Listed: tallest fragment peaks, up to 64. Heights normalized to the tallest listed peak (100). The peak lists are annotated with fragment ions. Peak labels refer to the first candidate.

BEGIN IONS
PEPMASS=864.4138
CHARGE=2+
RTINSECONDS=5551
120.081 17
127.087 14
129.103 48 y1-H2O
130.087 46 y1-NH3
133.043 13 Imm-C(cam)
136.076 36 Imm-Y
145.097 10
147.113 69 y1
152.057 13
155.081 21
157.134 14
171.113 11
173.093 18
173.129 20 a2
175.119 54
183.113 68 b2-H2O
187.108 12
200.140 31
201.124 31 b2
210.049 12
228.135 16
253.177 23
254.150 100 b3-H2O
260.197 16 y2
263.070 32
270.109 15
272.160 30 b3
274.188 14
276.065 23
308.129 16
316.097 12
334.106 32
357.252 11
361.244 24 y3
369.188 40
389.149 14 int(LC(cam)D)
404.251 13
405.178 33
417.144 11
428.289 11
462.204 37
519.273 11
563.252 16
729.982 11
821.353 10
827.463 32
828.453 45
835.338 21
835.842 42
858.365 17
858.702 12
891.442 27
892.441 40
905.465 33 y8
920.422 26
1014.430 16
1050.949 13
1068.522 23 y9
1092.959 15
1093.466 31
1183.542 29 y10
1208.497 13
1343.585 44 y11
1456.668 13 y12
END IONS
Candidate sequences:
#1 VTALC(cam)DYSDENVTIK | secure
Molecular formula: C73H118N18O28S
Theoretical neutral mass: 1726.8084 Da
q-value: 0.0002
Order not fixed by the main ion series: V1-T2, S8-V12

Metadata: The study covers Caenorhabditis elegans and Homo sapiens. The protein sample was treated with trypsin for digestion. Precursors were fragmented using HCD; instrument: Q Exactive HF.